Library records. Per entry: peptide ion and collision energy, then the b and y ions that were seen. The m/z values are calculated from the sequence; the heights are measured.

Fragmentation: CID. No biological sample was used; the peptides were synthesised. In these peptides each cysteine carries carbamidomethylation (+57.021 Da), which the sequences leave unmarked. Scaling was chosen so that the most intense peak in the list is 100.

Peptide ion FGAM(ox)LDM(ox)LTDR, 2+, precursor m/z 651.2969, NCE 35
205.10 9 b2+
276.13 20 b3+
290.15 13 y2+
391.19 33 y3+
423.17 26 b4+
440.22 2 y7++
504.28 28 y4+
513.73 37 y8++
536.25 24 b5+
549.25 43 y9++
577.76 13 y10++
766.34 100 y6+
798.32 7 b7+
879.42 93 y7+
911.40 13 b8+
1012.45 4 b9+
1026.46 24 y8+
1097.50 4 y9+
1127.47 13 b10+
1154.52 7 y10+

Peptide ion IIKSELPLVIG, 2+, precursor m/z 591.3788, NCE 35
189.12 12 y2+
227.18 4 b2+
288.19 2 y3+
355.27 3 b3+
447.79 3 b8++
497.32 78 b9++
498.33 40 y5+
553.86 100 b10++
571.34 8 b5+
611.41 5 y6+
684.43 46 b6+
781.48 1 b7+
827.49 5 y8+
894.57 11 b8+
955.58 14 y9+
993.63 88 b9+

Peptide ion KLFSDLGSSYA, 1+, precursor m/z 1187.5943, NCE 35
389.25 2 b3+
476.29 3 b4+
484.20 2 y5+
591.31 24 b5+
597.29 3 y6+
704.40 26 b6+
712.31 1 y7+
761.42 16 b7+
799.35 3 y8+
848.45 29 b8+
935.48 41 b9+
946.42 5 y9+
1059.50 5 y10+
1098.55 100 b10+

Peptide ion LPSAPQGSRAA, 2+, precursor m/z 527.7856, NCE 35
211.14 6 b2+
298.18 4 b3+
317.19 1 y3+
343.68 36 y7++
369.21 14 b4+
379.20 4 y8++
404.23 2 y4+
422.72 3 y9++
447.74 5 b9++
461.25 18 y5+
466.27 4 b5+
471.24 100 y10++
483.26 8 b10++
589.31 8 y6+
594.32 3 b6+
651.35 2 b7+
686.36 93 y7+
738.38 2 b8+
757.40 12 y8+
844.43 26 y9+
941.48 4 y10+

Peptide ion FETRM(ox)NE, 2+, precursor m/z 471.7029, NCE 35
148.06 4 y1+
262.10 2 y2+
277.12 51 b2+
333.65 2 y5++
378.17 2 b3+
398.17 19 y6++
409.14 4 y3+
534.27 6 b4+
565.24 9 y4+
666.29 100 y5+
681.30 6 b5+
795.35 16 b6+